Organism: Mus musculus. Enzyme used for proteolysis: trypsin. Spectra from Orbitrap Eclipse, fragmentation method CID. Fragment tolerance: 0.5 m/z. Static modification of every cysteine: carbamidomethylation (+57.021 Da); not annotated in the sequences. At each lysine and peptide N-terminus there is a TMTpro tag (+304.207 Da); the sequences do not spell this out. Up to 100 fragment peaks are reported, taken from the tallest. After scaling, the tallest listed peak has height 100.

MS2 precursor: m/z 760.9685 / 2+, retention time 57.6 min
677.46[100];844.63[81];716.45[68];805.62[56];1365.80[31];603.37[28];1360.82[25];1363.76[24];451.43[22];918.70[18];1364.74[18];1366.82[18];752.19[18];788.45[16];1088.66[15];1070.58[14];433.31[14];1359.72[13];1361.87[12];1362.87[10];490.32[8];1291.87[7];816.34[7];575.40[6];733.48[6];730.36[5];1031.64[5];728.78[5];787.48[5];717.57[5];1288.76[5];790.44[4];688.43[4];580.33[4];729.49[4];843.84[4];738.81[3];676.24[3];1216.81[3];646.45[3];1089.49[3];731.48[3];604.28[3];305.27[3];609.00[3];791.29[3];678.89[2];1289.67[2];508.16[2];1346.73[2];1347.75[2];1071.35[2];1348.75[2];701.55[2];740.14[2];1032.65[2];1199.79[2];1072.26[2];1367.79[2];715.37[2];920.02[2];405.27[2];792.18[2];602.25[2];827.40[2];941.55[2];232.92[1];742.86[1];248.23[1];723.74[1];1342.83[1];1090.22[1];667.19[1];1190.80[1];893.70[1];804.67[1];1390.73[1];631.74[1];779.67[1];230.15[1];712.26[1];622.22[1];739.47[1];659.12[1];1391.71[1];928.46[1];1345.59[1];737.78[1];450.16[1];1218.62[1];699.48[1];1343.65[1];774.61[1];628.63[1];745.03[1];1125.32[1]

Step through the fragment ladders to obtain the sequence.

A precursor at m/z 760.9685 with charge 2+ means a neutral mass of 1519.922 Da.

In the y series, reading runs from the C-terminus and begins at water plus a proton (19.018):
y1 451.43: +432.41 = K(+304.21)
y2 580.33: +128.90 = E
y3 677.46: +97.13 = P
y4 805.62: +128.16 = Q
y5 918.70: +113.08 = L/I
y6 1031.64: +112.94 = L/I
y7 1088.66: +57.02 = G
Subtracting the last y ion from MH+: 432.27 = Q with the terminal +304.21

b series, N-terminal end first, starting from the mass of a proton (1.007):
b1 433.31: +432.30 = Q with the terminal +304.21
b2 490.32: +57.01 = G
b3 603.37: +113.05 = L/I
b4 716.45: +113.08 = L/I
b5 844.63: +128.18 = Q
b7 1070.58: +225.95 = a gap consistent with E + P, or L/I + L/I
Last b ion to MH+ minus water: 432.34 = K(+304.21)

The spectrum matches QGLLQPEK, whose calculated mass is 1519.922 Da. The ladders do not distinguish L from I.

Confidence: 85%
Alternative assignments: QGILQPEK (15%)
Peak annotations under the best match:
433.31,b1
451.43,y1
490.32,b2
575.40,a3
580.33,y2
603.37,b3
604.28,b3 M+1
677.46,y3
688.43,a4
716.45,b4
717.57,b4 M+1
752.19,prec-H2O++
787.48,y4-H2O
788.45,y4-NH3
805.62,y4
844.63,b5
918.70,y5
1031.64,y6
1032.65,y6 M+1
1070.58,b7
1088.66,y7
1089.49,y7 M+1